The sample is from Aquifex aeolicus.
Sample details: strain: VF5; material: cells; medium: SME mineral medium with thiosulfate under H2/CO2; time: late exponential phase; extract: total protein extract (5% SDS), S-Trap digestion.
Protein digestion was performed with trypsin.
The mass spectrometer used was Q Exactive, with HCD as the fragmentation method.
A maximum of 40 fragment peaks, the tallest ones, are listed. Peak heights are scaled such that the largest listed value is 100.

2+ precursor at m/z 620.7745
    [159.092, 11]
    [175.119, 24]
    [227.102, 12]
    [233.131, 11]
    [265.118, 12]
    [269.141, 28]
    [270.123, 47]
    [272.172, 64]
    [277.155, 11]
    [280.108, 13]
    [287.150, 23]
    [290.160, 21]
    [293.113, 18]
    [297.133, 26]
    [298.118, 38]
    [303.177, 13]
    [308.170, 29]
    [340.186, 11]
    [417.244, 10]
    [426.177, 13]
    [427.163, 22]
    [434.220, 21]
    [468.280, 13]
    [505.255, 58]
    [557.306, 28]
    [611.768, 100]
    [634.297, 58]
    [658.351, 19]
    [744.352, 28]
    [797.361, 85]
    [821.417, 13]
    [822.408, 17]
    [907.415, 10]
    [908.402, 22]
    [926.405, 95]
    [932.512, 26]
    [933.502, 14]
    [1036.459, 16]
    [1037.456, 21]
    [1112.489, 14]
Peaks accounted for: imm. W = 159.09, y1+ = 175.12, internal EY-CO = 265.12, a2+ = 287.15, internal EY = 293.11, b2-H2O+ = 297.13, b2-NH3+ = 298.12, y2+ = 303.18, b3-H2O+ = 426.18, b3-NH3+ = 427.16, y3+ = 434.22, y4+ = 505.26, precursor-H2O++ = 611.77, y5+ = 634.30, y6+ = 797.36, y7-H2O+ = 908.40, y7+ = 926.41, y8+ = 1112.49
Leading candidate: QWEYEAMQR
ID confidence: 0.99
Elemental formula: C54H77N15O17S | Monoisotopic mass: 1239.5343 Da | Precursor mass error: +0.2 ppm | Cleavages seen: 8 of 8 | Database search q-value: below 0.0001 | Protein match: Large ribosomal subunit protein bL19 (rplS, O67767) | Organism: Aquifex aeolicus | Precursor neutral mass: 1239.534 Da | Order not shown by the fragments: none
Probable second peptide in the scan: RLSEEEYEYTGVEPR, charge 3, m/z 619.63; its peaks: y2+ = 272.17, y5+ = 557.31, y6+ = 658.35, b6+ = 744.35, y7+ = 821.42, b7+ = 907.42, b8+ = 1036.46